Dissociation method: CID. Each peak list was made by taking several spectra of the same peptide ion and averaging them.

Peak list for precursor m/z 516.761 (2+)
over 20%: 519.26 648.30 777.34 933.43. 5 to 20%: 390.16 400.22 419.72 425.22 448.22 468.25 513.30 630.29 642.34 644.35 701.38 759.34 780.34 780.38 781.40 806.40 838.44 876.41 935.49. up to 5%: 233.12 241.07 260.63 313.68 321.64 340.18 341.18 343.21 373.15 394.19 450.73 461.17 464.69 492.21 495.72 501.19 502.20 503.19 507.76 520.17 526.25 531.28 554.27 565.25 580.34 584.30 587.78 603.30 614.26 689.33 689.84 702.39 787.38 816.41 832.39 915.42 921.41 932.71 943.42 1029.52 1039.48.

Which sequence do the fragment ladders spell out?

Precursor: m/z 516.761; charge: 2+; neutral mass: 1031.507 Da.

We read the y series from the C-terminus, starting from water plus a proton (19.018):
y(n) 448.22: +429.20 = a gap, left open
y(n) 519.26: +71.04 = A
y(n) 648.30: +129.04 = E
y(n) 777.34: +129.04 = E
y(n) 876.41: +99.07 = V
y(n) 933.43: +57.02 = G
From the last y ion to the intact peptide (MH+): 99.08 = V

Result: VGVEEA[429.20], incomplete where a mass is shown.

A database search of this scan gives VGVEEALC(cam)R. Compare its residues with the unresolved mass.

The gap of 429.20 is LC(cam)R, calculated 429.216.
The whole peptide comes to 1031.507 Da, against 1031.507 measured.

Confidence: confident
Assigned peaks:
448.22  y3
519.26  y4
630.29  y5-H2O
648.30  y5
759.34  y6-H2O
777.34  y6
876.41  y7
915.42  y8-H2O
933.43  y8